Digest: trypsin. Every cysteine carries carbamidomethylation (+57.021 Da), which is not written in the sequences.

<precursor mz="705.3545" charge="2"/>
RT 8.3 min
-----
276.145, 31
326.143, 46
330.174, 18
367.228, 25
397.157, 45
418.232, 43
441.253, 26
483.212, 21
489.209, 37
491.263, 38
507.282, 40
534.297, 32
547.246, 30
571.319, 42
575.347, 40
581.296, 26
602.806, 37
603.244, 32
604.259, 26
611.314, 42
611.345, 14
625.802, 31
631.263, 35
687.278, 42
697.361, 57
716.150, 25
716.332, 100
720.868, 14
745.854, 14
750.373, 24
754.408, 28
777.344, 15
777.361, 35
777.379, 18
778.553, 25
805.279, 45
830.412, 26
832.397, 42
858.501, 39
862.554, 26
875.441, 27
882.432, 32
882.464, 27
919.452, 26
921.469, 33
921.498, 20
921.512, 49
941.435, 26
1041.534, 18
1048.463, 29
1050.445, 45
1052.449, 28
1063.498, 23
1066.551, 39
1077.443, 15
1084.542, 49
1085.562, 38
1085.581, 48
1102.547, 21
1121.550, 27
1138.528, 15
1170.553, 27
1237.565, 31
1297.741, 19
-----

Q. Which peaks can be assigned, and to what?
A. 716.332 = b6; 326.143 = b3; 418.232 = y4; 611.314 = y10 2+; 1066.551 = y9-H2O; 489.209 = b4; 602.806 = y10-NH3 2+; 603.244 = b5; 581.296 = y5; 921.498 = y8

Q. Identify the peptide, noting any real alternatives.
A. TSHYNILYAAEK
Estimated probability: 99%
Close rivals: none in contention